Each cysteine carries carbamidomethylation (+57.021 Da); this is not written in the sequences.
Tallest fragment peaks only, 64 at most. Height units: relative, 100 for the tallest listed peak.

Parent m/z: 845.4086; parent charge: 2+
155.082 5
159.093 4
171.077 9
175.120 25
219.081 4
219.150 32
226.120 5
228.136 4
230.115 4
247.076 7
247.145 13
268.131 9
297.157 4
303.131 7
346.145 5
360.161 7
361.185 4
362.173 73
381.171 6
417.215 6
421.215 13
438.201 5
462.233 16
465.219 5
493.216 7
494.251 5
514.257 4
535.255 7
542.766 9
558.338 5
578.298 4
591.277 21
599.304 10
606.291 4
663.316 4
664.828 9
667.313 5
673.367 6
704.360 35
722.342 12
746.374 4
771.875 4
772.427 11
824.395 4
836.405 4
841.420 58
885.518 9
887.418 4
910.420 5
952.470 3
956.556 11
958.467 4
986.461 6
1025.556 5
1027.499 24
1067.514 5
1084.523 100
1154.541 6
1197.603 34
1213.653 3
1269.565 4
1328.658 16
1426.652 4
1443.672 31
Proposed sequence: FVDMLGWHLETADR (confidence 99%)
PTMs: none; Precursor mass error: +2.7 ppm; Share of listed intensity explained: 80%; Bonds covered: 12 of 13; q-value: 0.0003; Protein match: Laminin subunit alpha-3 (LAMA3, Q16787); Residues: 1475-1488; Neutral mass: 1688.803 Da; Stretches of unproven order: A12-D13
Matched peaks:
ion	m/z
immonium W	159.093
y1	175.120
internal-DM-CO	219.081
a2	219.150
internal-DM	247.076
b2	247.145
internal-VDM	346.145
internal-DML	360.161
y3	361.185
b3	362.173
internal-GWH	381.171
y7++	421.215
y4	462.233
a4	465.219
b4	493.216
internal-LGWH	494.251
y8++	514.257
y9++	542.766
y5	591.277
y10++	599.304
b6	663.316
y11++	664.828
y6	704.360
y12++	722.342
y13++	771.875
y7-NH3	824.395
parent-H2O++	836.405
y7	841.420
a8	958.467
b8	986.461
y8	1027.499
y9	1084.523
y10	1197.603
y11	1328.658
y12-NH3	1426.652
y12	1443.672
Likely also present: GFGTDEQAIVDVVANR [z=2] - y5 558.338, y6 673.367, y8 885.518, y9 956.556, y11 1213.653

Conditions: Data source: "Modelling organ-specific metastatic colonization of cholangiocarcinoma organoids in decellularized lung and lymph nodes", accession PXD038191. Derived from Homo sapiens. Enzyme: trypsin. The fragmentation method was HCD, and the measurements were made on Orbitrap Fusion Lumos.